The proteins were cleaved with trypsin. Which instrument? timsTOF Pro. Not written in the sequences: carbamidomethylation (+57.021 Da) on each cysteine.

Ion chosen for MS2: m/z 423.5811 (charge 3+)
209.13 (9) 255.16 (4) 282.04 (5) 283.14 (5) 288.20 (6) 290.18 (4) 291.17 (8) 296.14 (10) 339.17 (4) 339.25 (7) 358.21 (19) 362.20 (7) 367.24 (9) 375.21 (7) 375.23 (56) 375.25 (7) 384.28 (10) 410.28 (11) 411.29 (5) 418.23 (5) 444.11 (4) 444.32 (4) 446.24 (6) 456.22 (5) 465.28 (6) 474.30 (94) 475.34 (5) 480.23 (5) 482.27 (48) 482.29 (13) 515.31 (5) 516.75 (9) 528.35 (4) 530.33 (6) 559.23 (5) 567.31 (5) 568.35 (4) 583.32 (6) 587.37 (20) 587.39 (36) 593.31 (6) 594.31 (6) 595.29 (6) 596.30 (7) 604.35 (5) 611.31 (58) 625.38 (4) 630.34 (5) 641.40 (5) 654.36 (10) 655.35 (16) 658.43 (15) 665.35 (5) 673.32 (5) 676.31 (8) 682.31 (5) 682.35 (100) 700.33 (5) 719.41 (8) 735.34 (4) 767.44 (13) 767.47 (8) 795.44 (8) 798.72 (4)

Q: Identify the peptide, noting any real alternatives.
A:
1. RPLDEALVSLR, 0.99

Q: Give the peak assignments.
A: 288.20 y2; 375.23 y3; 474.30 y4; 587.39 y5; 658.43 y6; 367.24 b3; 482.27 b4; 611.31 b5; 682.35 b6; 795.44 b7; 358.21 y3-NH3; 641.40 y6-NH3; 593.31 b5-H2O; 339.25 a3; 583.32 a5; 654.36 a6; 767.44 a7

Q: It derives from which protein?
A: Histidinol-phosphatase (CCNA_02335, A0A0H3CA67), residues 264 to 274.

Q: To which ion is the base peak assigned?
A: The signal at m/z 682.35 corresponds to b6, namely the first 6 residues (RPLDEA), charge 1+.

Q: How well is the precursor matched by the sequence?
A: Referenced to the computed m/z of 423.5822, the error is -2.6 ppm.